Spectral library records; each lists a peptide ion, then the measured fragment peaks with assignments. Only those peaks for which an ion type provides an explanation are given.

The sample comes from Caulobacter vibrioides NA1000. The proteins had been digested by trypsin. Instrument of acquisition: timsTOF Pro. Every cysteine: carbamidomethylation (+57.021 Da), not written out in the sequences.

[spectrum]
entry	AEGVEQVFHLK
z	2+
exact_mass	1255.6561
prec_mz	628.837
m/z	height	annotation
260.195	16	y2
286.139	28	int EGV
397.259	27	y3
415.184	40	int EGVE
528.796	45	y9++
614.271	13	b6
643.396	59	y5
754.428	62	y6-NH3
771.447	33	y6
882.488	18	y7-H2O
900.498	100	y7
1056.572	26	y9
Estimated probability: 99%

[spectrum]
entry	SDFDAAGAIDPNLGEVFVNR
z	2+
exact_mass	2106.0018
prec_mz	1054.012
m/z	height	annotation
258.110	2	int DAA
272.132	5	y2-NH3
289.162	11	y2
388.230	5	y3
449.167	3	int DFDA
465.161	11	b4
508.205	5	a5
518.183	4	b5-H2O
535.295	20	y4
536.202	17	b5
579.242	2	a6
589.229	2	b6-H2O
607.234	26	b6
634.371	14	y5
646.251	7	b7-H2O
664.259	8	b7
717.291	4	b8-H2O
735.292	37	b8
820.437	13	y7
830.364	11	b9-H2O
848.380	36	b9
933.505	5	y8
963.410	23	b10
1144.614	19	y10
1259.641	14	y11
1372.716	8	y12
1500.786	2	y14
2107.004	100	prec
Estimated probability: 99%

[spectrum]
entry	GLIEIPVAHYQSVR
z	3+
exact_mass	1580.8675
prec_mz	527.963
m/z	height	annotation
215.137	3	int IE-CO
216.100	3	int QS
243.133	16	int IE
266.184	3	b3-H2O
340.188	2	int EIP
361.218	3	y3
405.223	5	int PVAH
413.244	5	b4
430.723	2	y7++
489.281	10	y4
520.271	3	y9-NH3++
526.324	2	b5
649.852	7	y11++
652.343	17	y5
789.396	21	y6
860.439	35	y7
959.520	7	y8
1056.560	100	y9
Estimated probability: 99%